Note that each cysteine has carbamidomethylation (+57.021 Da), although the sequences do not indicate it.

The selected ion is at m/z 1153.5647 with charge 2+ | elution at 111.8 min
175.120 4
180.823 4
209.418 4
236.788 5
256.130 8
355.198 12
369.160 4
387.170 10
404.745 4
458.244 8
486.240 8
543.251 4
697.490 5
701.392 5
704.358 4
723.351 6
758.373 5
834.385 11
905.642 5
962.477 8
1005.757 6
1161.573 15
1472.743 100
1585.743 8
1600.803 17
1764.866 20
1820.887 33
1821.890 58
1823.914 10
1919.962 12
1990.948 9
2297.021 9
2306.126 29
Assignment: MPSAVGYQPTLAEEMGVLQER
Match probability: 0.90
Mods: none; Formula: C99H160N26O33S2; Calculated monoisotopic mass: 2305.1083 Da; Precursor error: +2.9 ppm; Explained intensity: 74%; Bonds covered: 7 of 20; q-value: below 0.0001; Measured neutral mass: 2305.115 Da
Peak assignments: 175.120: y1, 256.130: internal PSA, 355.198: internal PSAV, 369.160: b4-H2O, 387.170: b4, 458.244: a5, 486.240: b5, 701.392: y6, 834.385: b8, 1161.573: y10, 1472.743: y13, 1600.803: y14, 1820.887: y16, 1821.890: y16+i, 1919.962: y17, 2306.126: parent

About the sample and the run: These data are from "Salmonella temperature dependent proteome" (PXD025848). The sample is from Salmonella enterica subsp. enterica serovar Typhimurium str. 14028S. Experimental condition: strain: 14028s (NCTC 12023); genotype: wild type; material: whole cell lysate; treatment: growth temperature 20 °C; medium: LB medium. Digestion protease: trypsin. The spectra were recorded on Q Exactive.